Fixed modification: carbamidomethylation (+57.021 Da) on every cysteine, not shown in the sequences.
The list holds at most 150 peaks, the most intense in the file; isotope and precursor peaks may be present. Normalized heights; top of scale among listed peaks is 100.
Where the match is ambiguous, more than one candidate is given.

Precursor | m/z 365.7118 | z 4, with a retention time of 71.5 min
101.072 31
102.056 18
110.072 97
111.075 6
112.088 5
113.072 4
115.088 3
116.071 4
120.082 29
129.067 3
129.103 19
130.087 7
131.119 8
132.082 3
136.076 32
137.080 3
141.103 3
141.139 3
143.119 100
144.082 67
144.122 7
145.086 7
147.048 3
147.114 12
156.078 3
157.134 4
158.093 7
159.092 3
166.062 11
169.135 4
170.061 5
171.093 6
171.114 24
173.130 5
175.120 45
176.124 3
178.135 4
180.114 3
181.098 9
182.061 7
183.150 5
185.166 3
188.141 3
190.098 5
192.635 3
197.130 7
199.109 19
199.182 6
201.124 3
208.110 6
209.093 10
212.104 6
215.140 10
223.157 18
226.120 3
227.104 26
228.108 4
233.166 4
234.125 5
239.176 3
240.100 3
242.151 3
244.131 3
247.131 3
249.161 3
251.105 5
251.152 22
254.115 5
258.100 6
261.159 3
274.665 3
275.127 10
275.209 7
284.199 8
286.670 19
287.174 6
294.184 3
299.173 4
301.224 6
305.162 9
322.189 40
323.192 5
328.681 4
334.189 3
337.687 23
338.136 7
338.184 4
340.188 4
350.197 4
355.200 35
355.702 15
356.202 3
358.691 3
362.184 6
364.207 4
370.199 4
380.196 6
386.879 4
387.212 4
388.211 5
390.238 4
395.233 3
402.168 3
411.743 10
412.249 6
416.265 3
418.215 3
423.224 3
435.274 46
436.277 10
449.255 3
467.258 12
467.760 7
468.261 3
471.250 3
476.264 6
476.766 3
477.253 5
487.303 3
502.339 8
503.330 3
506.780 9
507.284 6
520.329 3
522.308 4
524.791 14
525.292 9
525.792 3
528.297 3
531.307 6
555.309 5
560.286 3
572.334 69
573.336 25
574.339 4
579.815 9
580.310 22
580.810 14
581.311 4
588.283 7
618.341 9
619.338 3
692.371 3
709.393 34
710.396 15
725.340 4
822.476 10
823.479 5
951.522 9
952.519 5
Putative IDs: {"IGIQPEIHHIFR": 0.99}
PTMs: none; Share of listed intensity explained: 66%; Bond coverage: 10 of 11; From protein: Dolichyl-diphosphooligosaccharide--protein glycosyltransferase subunit delta (CAALFM_C103600WA, Q5AHZ2); Protein positions: 155-166; Species: Candida albicans
Annotated peaks: 101.072: immonium Q, 102.056: immonium E, 110.072: immonium H, 111.075: immonium H isotope, 112.088: immonium R-NH3, 120.082: immonium F, 143.119: a2, 144.122: a2 isotope, 158.093: y1-NH3, 171.114: b2, 175.120: y1, 176.124: y1 isotope, 199.109: PE-CO internal, 209.093: PE-H2O internal, 223.157: IH-CO internal, 226.120: QP internal, 227.104: PE internal, 228.108: PE internal isotope, 233.166: IF-CO internal, 242.151: IQ internal, 247.131: HH-CO internal, 251.152: IH internal, 261.159: IF internal, 275.127: HH internal, 284.199: b3, 286.670: y4 2+, 287.174: y4 2+ isotope, 299.173: GIQ internal, 305.162: y2-NH3, 322.189: y2, 323.192: y2 isotope, 340.188: PEI internal, 350.197: y8 3+, 355.200: y5 2+, 355.702: y5 2+ isotope, 356.202: y5 2+ 2nd isotope, 362.184: EIH-H2O internal, 380.196: EIH internal, 388.211: IHH internal, 395.233: b4-NH3, 411.743: y6 2+, 435.274: y3, 436.277: y3 isotope, 467.258: y7-H2O 2+, 467.760: y7-H2O 2+ isotope, 468.261: y7-H2O 2+ 2nd isotope, 476.264: y7 2+, 476.766: y7 2+ isotope, 524.791: y8 2+, 525.292: y8 2+ isotope, 525.792: y8 2+ 2nd isotope, 555.309: y4-NH3, 572.334: y4, 573.336: y4 isotope, 574.339: y4 2nd isotope, 579.815: y9-H2O 2+, 580.310: y9-NH3 2+, 580.810: y9-NH3 2+ isotope, 581.311: y9-NH3 2+ 2nd isotope, 692.371: y5-NH3, 709.393: y5, 710.396: y5 isotope, 822.476: y6, 823.479: y6 isotope, 951.522: y7, 952.519: y7 isotope

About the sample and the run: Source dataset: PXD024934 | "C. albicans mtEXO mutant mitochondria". Sampled organism(s): Candida albicans. Digested with trypsin. Data were collected with HCD fragmentation on LTQ Orbitrap Elite.